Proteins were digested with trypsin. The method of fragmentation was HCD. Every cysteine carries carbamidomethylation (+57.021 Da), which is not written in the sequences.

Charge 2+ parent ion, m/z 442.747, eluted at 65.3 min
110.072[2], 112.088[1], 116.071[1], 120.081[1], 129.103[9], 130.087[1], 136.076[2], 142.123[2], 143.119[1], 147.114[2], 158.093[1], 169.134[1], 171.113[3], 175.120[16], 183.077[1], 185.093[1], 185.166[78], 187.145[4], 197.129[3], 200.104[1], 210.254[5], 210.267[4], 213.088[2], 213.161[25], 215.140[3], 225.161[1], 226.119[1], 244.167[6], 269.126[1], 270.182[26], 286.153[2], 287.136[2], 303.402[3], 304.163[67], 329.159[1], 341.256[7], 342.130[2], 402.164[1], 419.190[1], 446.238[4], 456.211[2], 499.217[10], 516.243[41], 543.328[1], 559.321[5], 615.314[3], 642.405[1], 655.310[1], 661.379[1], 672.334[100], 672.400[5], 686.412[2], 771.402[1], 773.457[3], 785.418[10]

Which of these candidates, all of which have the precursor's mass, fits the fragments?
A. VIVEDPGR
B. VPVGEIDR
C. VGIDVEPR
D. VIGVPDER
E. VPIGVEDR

Choice D (VIGVPDER).

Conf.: 99%
Fragment assignments: 112.088 -> imm(R-17), 143.119 -> IG-28 internal, 158.093 -> y1-17, 169.134 -> VP-28 internal, 171.113 -> IG internal, 175.120 -> y1, 185.093 -> PD-28 internal, 185.166 -> a2, 197.129 -> VP internal, 213.088 -> PD internal, 213.161 -> b2, 270.182 -> b3, 286.153 -> y2-18, 287.136 -> y2-17, 304.163 -> y2, 342.130 -> PDE internal, 402.164 -> y3-17, 419.190 -> y3, 499.217 -> y4-17, 516.243 -> y4, 615.314 -> y5, 655.310 -> y6-17, 672.334 -> y6, 785.418 -> y7